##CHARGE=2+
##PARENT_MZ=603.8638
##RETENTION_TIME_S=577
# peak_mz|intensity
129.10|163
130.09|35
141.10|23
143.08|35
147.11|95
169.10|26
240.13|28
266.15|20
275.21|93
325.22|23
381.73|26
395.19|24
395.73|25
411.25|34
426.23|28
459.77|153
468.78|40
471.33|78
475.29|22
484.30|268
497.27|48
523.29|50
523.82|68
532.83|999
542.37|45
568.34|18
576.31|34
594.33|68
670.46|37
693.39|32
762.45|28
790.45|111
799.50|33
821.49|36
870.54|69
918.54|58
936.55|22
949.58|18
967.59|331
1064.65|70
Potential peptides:
1) AAPPAEKAPVKK, probability 99%
Share of listed intensity explained: 82%
Backbone bonds with an ion: 10 of 11
Protein match: Histone H1.2 (H1-2, P16403)
Organism: Homo sapiens
Stretches of unproven order: P9-V10
Identified fragments: 532.83 = y10²⁺; 967.59 = y9; 484.30 = y9²⁺; 129.10 = y1-H2O; 147.11 = y1; 275.21 = y2; 471.33 = y4; 1064.65 = y10; 870.54 = y8; 594.33 = int(PPAEKA); 523.82 = y10-H2O²⁺; 523.29 = int(PPAEK); 497.27 = int(PAEKA); 542.37 = y5; 670.46 = y6; 130.09 = y1-NH3; 143.08 = b2; 799.50 = y7; 240.13 = b3; 426.23 = int(PAEK); 169.10 = int(AP); 395.19 = int(PPAE); 141.10 = int(AP-CO); 325.22 = int(PVK); 475.29 = y9-H2O²⁺; 266.15 = int(APP); 568.34 = y11²⁺; 949.58 = y9-H2O

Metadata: The specimen is from Homo sapiens. Experimental condition: clinical group: histologically normal; time: adult; material: natural killer cells; extract: basic reversed-phase peptide fractionation; method: basic reversed-phase fractionation, LTQ Orbitrap Elite; fraction: 03. Fragmentation was done with HCD.